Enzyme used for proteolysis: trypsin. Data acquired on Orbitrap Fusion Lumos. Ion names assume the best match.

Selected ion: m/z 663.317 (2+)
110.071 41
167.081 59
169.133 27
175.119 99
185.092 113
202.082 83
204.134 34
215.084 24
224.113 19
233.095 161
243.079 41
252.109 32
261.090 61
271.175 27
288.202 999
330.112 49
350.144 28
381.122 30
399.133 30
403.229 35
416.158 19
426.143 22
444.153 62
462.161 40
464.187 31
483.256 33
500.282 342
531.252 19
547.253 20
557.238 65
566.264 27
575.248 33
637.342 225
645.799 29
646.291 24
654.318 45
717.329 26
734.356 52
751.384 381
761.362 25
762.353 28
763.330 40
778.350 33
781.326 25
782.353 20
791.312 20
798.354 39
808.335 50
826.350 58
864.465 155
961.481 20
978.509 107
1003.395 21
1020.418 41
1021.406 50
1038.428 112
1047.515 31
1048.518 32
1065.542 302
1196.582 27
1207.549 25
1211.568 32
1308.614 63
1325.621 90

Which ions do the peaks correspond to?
{"175.119": "y1 +R", "288.202": "y2 +I", "403.229": "y3 +D", "500.282": "y4 +P", "637.342": "y5 +H", "751.384": "y6 +N", "864.465": "y7 +I", "978.509": "y8 +N", "1065.542": "y9 +S", "1196.582": "y10 +M", "261.090": "b2 +EM", "462.161": "b4 +SN", "575.248": "b5 +I", "826.350": "b7 +NH", "1038.428": "b9 +PD", "271.175": "y2-NH3", "483.256": "y4-NH3", "734.356": "y6-NH3", "961.481": "y8-NH3", "1048.518": "y9-NH3", "243.079": "b2-H2O", "330.112": "b3-H2O", "444.153": "b4-H2O", "557.238": "b5-H2O", "808.335": "b7-H2O", "1020.418": "b9-H2O", "1021.406": "b9-NH3", "233.095": "a2", "547.253": "a5", "798.354": "a7", "1325.621": "parent", "202.082": "int SN", "224.113": "int NH-CO", "252.109": "int NH", "350.144": "int HPD", "464.187": "int NHPD", "110.071": "imm. H"}

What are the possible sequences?
EMSNINHPDIR (confident, 99%)

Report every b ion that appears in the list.
b2, b4, b5, b7 and b9.

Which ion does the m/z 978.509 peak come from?
What appears at m/z 978.509 is y8, namely the last 8 residues (NINHPDIR), charge 1+.